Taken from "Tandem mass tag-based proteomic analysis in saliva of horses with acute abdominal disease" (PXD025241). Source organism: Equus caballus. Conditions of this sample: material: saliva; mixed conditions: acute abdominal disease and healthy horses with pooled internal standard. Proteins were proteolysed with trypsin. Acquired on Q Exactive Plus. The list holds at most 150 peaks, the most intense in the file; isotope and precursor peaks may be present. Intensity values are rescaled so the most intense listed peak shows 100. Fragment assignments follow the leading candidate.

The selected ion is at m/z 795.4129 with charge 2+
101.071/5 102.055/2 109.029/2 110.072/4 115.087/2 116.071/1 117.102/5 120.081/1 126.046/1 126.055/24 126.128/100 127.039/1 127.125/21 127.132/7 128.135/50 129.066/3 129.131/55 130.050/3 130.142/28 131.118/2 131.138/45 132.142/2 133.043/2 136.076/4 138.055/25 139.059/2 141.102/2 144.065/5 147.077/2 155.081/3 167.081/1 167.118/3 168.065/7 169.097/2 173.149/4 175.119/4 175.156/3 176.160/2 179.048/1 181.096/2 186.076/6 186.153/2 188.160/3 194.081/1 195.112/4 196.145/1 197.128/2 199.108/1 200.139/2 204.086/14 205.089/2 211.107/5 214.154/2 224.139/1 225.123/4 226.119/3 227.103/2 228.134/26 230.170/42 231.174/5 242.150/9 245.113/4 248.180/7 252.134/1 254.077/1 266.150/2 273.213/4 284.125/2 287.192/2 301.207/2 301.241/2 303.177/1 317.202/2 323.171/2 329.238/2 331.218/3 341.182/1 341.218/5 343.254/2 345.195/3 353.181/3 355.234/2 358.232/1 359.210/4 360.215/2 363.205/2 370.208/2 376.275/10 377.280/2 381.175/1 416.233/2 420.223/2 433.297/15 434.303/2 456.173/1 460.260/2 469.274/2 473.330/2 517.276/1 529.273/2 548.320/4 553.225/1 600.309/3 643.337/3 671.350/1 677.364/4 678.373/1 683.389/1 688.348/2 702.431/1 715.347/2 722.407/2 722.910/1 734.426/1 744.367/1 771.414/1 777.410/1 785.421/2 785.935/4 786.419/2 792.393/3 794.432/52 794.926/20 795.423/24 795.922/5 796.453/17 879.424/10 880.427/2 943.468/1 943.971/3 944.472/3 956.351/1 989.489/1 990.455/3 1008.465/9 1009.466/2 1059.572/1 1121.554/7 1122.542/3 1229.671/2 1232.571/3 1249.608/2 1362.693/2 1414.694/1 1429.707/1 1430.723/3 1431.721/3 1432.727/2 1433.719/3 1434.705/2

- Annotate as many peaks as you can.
  376.275 [y1] | 433.297 [y2] | 548.320 [y3] | 677.364 [y4] | 792.393 [y5] | 879.424 [y6] | 1008.465 [y7] | 1121.554 [y8] | 1249.608 [y9] | 1362.693 [y10] | 228.134 [b2] | 341.218 [b3] | 469.274 [b4] | 990.455 [y7-H2O] | 211.107 [b2-NH3] | 200.139 [a2] | 355.234 [int(LQL)] | 370.208 [int(QLQ)] | 101.071 [immonium Q] | 102.055 [immonium E] | 230.170 [cleaved tag] | 126.128 [reporter ion] | 127.125 [reporter ion] | 127.132 [reporter ion] | 128.135 [reporter ion] | 129.131 [reporter ion] | 130.142 [reporter ion] | 131.138 [reporter ion] | 132.142 [reporter ion iso1] | 231.174 [cleaved tag iso1] | 377.280 [y1 iso1] | 434.303 [y2 iso1] | 678.373 [y4 iso1] | 880.427 [y6 iso1] | 1009.466 [y7 iso1]

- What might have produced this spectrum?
    VQLQLESDEDGK(tmt), confident, 99%

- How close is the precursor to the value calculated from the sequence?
  Using the theoretical m/z of 795.4146, one obtains an error of -2.2 ppm.

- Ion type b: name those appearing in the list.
  b2, b3 and b4.